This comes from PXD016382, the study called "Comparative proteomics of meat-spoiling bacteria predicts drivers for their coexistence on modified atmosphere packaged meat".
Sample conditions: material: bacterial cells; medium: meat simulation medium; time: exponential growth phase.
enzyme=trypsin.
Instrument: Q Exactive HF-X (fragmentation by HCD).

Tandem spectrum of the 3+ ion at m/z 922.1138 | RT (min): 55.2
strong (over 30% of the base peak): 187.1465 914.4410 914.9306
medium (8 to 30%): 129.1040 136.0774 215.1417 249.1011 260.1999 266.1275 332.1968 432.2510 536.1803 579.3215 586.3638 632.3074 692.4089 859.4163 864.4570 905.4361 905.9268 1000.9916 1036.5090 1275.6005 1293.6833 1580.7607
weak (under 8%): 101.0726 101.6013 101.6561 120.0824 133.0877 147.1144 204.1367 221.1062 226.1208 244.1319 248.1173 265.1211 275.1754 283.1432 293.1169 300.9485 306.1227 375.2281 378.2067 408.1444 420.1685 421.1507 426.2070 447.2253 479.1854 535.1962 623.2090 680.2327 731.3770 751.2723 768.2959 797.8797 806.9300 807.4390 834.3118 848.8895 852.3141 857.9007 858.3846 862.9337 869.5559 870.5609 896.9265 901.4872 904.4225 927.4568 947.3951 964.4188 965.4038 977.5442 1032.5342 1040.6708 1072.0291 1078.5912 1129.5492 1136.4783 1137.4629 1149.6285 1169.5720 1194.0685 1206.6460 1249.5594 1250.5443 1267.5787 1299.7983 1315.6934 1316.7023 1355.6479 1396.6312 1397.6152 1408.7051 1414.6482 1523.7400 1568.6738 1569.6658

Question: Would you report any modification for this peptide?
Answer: Yes (deamidation on N22).

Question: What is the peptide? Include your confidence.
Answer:
* TLYEDAAFELQQGEHMGIVGQN[Deamidated]GAGK (prob. 99%)

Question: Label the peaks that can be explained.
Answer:
immonium Q: 101.07
immonium F: 120.08
y1-H2O: 129.10
immonium Y: 136.08
y1: 147.11
a2: 187.15
y2: 204.14
b2: 215.14
y3: 275.18
y4: 332.20
b3: 378.21
int YED: 408.14
y5: 447.23
int YEDA: 479.19
y7: 632.31
y8: 731.38
y16-NH3 2+: 797.88
b15-H2O 2+: 857.90
b15-NH3 2+: 858.38
y17 2+: 862.93
y10: 901.49
y18 2+: 927.46
y19 2+: 1000.99
y11: 1032.53
y20 2+: 1036.51
y21 2+: 1072.03
y22 2+: 1129.55
y23 2+: 1194.07
y24 2+: 1275.60
y14: 1355.65

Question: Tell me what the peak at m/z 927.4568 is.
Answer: It is y18 2+ at m/z 927.4568: the last 18 residues (ELQQGEHMGIVGQNGAGK), charge 2+.

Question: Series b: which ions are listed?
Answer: b2 and b3.

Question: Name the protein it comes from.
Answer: ABC-F family ATP-binding cassette domain-containing protein (KII88_05320, A0AB35FZI7, Leuconostoc gelidum), residues 17 to 42 (shared; other genes: 2).